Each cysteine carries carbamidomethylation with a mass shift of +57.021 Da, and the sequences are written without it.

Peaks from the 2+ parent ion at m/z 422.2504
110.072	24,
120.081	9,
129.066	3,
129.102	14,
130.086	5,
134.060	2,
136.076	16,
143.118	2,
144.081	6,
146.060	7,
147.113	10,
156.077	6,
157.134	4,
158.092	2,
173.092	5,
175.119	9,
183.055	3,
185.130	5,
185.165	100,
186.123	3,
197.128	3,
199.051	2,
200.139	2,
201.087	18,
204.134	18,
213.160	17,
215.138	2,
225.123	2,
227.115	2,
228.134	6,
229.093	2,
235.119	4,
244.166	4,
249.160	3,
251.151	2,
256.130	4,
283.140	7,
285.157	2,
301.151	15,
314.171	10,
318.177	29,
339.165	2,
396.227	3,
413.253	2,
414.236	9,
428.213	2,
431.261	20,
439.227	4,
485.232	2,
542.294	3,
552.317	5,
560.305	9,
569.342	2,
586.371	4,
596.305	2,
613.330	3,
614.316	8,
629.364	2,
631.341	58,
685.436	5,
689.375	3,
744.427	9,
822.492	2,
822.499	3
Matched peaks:
147.113	y1
204.134	y2
318.177	y3
431.261	y4
560.305	y5
631.341	y6
744.427	y7
213.160	b2
129.102	y1-H2O
130.086	y1-NH3
186.123	y2-H2O
301.151	y3-NH3
413.253	y4-H2O
414.236	y4-NH3
542.294	y5-H2O
613.330	y6-H2O
614.316	y6-NH3
185.165	a2
157.134	int(IA-CO)
173.092	int(AE-CO)
185.130	int(IA)
200.139	int(LN-CO)
201.087	int(AE)
228.134	int(LN)
285.157	int(LNG)
314.171	int(IAE)
428.213	int(AELN)
Likeliest peptide: VIAELNGK, 0.99
PTMs: none
Elemental formula: C37H66N10O12
Cleavages seen: 7 of 7
From protein: Large ribosomal subunit protein P2 (LOC118274965, Q8WQJ0)
Organism: Spodoptera frugiperda

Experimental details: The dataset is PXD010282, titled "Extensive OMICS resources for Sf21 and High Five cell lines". The study covers Spodoptera frugiperda and Trichoplusia ni. Conditions of this sample: strain: Sf21; material: cells; extract: tryptic peptides, high pH reversed-phase prefractionated; method: MaxQuant Andromeda peak list, HCD FTMS. Digestion: trypsin. Fragment m/z values are singly charged equivalents where a charge could be assigned, and as recorded otherwise.